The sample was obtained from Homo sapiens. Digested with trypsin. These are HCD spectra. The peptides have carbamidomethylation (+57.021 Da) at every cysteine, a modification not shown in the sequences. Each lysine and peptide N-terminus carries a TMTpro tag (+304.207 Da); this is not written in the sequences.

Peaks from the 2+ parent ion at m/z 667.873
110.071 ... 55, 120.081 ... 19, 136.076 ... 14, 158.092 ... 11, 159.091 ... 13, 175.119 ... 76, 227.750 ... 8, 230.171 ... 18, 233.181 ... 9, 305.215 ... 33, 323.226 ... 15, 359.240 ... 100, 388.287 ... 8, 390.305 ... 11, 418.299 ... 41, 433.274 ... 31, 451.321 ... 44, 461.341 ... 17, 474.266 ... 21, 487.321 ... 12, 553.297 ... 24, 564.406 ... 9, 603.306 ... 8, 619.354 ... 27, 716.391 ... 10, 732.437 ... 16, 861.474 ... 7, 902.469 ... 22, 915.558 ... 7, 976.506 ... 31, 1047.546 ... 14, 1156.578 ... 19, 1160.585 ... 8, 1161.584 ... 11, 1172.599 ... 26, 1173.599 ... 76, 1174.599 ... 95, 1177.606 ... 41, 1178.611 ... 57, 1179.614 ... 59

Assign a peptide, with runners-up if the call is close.
QWLEDALR 0.99

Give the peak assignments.
359.240 is y3, 175.119 is y1, 305.215 is cleaved tag, 433.274 is b1, 976.506 is b5, 619.354 is b2, 902.469 is y7, 474.266 is y4, 732.437 is b3, 1047.546 is b6, 159.091 is immonium W, 158.092 is y1-NH3, 716.391 is y6, 603.306 is y5, 861.474 is b4